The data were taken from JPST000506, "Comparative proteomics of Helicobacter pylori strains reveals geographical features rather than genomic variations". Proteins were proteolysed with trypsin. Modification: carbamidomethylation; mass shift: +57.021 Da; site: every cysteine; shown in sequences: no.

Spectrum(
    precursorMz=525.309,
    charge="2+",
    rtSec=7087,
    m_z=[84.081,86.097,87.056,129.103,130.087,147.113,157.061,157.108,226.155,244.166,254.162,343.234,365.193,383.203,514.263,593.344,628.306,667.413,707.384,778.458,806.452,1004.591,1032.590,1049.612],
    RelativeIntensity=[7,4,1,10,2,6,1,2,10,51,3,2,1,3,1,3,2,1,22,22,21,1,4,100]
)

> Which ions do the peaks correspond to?
147.113 y1, 244.166 y2, 343.234 y3, 667.413 y6, 254.162 b2, 383.203 b3, 593.344 b5, 707.384 b6, 806.452 b7, 129.103 y1-H2O, 130.087 y1-NH3, 226.155 y2-H2O, 365.193 b3-H2O, 778.458 a7, 1049.612 parent, 84.081 immonium K-NH3, 86.097 immonium L/I, 87.056 immonium N

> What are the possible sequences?
RPEPLNVPK
Estimated probability: 99%
Alternative assignments: n/a

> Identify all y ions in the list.
y1, y2, y3 and y6.